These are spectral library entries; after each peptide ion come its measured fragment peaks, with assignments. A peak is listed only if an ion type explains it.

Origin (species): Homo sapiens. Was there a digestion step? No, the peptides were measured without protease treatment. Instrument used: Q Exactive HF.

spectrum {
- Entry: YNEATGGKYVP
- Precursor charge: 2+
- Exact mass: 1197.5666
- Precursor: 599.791
* 116.071/668 y1
* 136.076/570 immonium Y
* 261.088/101 b2-NH3
* 278.114/281 b2
* 344.194/45 int. TGGK
* 390.131/64 b3-NH3
* 407.158/149 b3
* 461.169/58 b4-NH3
* 478.194/49 b4
* 579.243/42 b5
* 620.342/60 y6
* 721.391/97 y7
* 792.428/123 y8
* 804.357/43 b8-NH3
* 821.382/173 b8
* 921.467/133 y9
* 956.449/179 a9
* 966.434/135 b9-H2O
* 984.444/678 b9
* 1055.517/360 a10
* 1065.502/66 b10-H2O
* 1066.494/96 b10-NH3
* 1083.513/999 b10
}
ID confidence: confident

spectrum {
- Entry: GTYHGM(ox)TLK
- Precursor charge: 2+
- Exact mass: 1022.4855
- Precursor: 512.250
* 129.102/28 y1-H2O
* 136.076/20 immonium Y
* 147.113/17 y1
* 431.205/14 a4
* 459.200/14 b4
* 501.304/12 y5-CH4SO
* 565.303/54 y5
* 702.363/103 y6
* 764.306/15 b7
* 849.395/14 a8
* 859.380/14 b8-H2O
* 865.427/93 y7
* 877.390/26 b8
* 1023.495/999 p
}
ID confidence: confident

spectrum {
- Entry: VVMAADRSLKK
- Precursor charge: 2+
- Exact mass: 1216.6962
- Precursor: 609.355
* 129.103/30 y1-H2O
* 147.113/15 y1
* 171.150/25 a2
* 199.145/26 b2
* 631.428/11 y5
* 817.492/16 y7
* 888.530/37 y8
* 943.507/25 b9
* 1019.571/132 y9
* 1071.602/48 b10
* 1118.639/30 y10
* 1217.704/999 p
}
ID confidence: confident